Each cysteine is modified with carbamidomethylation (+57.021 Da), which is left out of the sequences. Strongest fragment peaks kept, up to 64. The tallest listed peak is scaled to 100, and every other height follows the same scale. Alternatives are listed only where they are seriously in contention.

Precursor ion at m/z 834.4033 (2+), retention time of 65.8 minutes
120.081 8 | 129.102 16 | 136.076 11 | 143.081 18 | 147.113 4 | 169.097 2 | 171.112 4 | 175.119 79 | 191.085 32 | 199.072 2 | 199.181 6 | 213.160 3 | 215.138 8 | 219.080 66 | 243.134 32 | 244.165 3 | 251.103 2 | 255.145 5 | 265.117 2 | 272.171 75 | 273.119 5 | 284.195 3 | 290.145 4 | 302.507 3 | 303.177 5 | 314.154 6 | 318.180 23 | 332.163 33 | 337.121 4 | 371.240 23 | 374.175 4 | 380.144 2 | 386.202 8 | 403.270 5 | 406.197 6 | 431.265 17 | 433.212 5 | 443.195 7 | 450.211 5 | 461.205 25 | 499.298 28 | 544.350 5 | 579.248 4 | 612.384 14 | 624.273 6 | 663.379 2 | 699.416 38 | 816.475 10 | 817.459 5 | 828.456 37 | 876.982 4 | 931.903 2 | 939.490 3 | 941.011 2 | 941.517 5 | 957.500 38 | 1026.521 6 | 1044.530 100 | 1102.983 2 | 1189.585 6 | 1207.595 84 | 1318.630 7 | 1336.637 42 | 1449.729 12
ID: SMLEYSEESIQVPR 99%
Modifications: none; Elemental formula: C71H114N18O26S; Bonds covered: 12 of 13; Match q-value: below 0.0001; Protein match: Agenet-like domain-containing protein (100121281, A0A7M7HC41); Protein positions: 302-315; Species: Nasonia vitripennis; Order not fixed by the main ion series: S1-M2
Interpreted peaks:
* 175.119 = y(1)
* 272.171 = y(2)
* 371.240 = y(3)
* 499.298 = y(4)
* 612.384 = y(5)
* 699.416 = y(6)
* 828.456 = y(7)
* 957.500 = y(8)
* 1044.530 = y(9)
* 1207.595 = y(10)
* 1336.637 = y(11)
* 1449.729 = y(12)
* 219.080 = b(2)
* 332.163 = b(3)
* 461.205 = b(4)
* 624.273 = b(5)
* 255.145 = y(2)-NH3
* 939.490 = y(8)-H2O
* 1026.521 = y(9)-H2O
* 1189.585 = y(10)-H2O
* 1318.630 = y(11)-H2O
* 314.154 = b(3)-H2O
* 443.195 = b(4)-H2O
* 191.085 = a(2)
* 433.212 = a(4)
* 215.138 = int. LE-CO
* 243.134 = int. LE
* 251.103 = int. YS
* 374.175 = int. MLE
* 380.144 = int. EYS
* 406.197 = int. LEY
* 136.076 = imm. Y

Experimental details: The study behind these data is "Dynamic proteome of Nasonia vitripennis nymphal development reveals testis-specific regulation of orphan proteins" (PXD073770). Source organism: Nasonia vitripennis. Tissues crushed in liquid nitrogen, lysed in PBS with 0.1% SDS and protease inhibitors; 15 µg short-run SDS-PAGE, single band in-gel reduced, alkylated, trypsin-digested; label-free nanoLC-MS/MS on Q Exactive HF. Proteolytic enzyme: trypsin. Spectrometer: Q Exactive HF.